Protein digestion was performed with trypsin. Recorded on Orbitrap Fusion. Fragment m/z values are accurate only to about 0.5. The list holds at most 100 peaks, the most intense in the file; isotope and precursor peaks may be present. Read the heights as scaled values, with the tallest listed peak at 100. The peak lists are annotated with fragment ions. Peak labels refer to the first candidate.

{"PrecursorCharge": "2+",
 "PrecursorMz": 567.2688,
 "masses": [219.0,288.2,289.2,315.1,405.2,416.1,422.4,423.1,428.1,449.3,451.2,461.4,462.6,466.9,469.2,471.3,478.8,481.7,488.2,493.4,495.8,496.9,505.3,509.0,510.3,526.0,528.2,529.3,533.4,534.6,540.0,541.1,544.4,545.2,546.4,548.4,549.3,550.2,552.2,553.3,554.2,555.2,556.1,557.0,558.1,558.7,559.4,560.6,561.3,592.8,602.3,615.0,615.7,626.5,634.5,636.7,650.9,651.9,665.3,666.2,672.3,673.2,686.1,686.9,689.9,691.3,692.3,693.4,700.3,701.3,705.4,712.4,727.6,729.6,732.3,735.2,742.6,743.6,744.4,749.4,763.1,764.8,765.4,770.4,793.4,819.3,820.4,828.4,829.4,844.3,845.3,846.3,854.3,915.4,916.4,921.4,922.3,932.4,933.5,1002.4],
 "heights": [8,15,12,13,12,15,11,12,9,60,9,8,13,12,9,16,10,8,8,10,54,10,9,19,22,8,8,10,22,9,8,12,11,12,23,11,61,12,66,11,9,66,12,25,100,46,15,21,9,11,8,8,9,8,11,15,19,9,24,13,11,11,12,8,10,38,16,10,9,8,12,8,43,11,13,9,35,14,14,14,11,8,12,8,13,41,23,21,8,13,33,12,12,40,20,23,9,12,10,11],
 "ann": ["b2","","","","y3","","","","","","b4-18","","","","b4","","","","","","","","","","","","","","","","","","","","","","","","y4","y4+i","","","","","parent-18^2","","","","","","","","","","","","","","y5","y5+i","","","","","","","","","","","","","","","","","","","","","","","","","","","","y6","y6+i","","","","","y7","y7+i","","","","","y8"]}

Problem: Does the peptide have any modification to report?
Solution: Modifications to report: none.

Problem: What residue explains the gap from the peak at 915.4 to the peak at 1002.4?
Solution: The match is serine (S): gap 87.0, residue mass 87.0.

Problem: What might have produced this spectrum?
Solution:
1. MSSYIFTER (prob. 99%)

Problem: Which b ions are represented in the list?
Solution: b2 and b4.

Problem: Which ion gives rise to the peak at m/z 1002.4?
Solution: The m/z 1002.4 peak is y8, meaning the last 8 residues (SSYIFTER), charge 1+.